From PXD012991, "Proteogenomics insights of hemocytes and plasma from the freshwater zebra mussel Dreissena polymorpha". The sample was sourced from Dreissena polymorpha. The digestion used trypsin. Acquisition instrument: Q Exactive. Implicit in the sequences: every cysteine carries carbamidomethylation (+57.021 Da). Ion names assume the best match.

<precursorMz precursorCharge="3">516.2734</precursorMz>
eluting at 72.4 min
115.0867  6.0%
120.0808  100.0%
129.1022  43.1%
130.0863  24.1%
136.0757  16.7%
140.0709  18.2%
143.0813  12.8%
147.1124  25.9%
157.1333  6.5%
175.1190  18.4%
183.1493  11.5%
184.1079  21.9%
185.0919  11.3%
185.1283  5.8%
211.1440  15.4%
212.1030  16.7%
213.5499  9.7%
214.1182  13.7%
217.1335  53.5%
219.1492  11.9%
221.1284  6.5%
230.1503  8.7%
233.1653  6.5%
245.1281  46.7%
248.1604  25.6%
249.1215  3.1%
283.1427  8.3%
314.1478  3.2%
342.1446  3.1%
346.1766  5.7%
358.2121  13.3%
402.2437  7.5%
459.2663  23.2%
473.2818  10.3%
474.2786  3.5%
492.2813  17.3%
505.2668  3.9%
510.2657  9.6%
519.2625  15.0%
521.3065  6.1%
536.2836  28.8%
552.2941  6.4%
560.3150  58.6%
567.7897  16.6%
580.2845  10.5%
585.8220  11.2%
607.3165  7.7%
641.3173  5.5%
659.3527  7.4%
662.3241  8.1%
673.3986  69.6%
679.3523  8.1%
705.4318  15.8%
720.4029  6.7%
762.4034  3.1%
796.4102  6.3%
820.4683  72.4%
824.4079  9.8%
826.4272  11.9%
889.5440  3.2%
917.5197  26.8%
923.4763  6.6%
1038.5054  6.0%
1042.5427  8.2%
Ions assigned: 147.1124 -> y1 +K, 248.1604 -> y2 +T, 492.2813 -> y4 +PF, 536.2836 -> y8^2, 585.8220 -> y9^2 +V, 659.3527 -> y10^2 +F, 129.1022 -> y1-18, 130.0863 -> y1-17, 230.1503 -> y2-18, 212.1030 -> b2-18, 1038.5054 -> b8-17, 519.2625 -> b8-18^2, 567.7897 -> b9-18^2, 641.3173 -> b10-18^2, 510.2657 -> prec-18^3, 346.1766 -> internal-PFT, 580.2845 -> internal-FRFE, 120.0808 -> imm F
Top hit: QTFVFRFEPFTK (prob. 99%)
Modified residues: none
Elemental formula: C76H107N17O18
Precursor error: +0.2 ppm
Bond coverage: 6 of 11
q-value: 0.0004
Order not fixed by the main ion series: Q1-T2, F5-E8, P9-F10
Likely also present: IPFLSALNR (2+, m/z 515.81): 175.1190 -> y1, 211.1440 -> b2, 358.2121 -> b3, 402.2437 -> y3, 473.2818 -> y4, 560.3150 -> y5, 673.3986 -> y6, 820.4683 -> y7, 917.5197 -> y8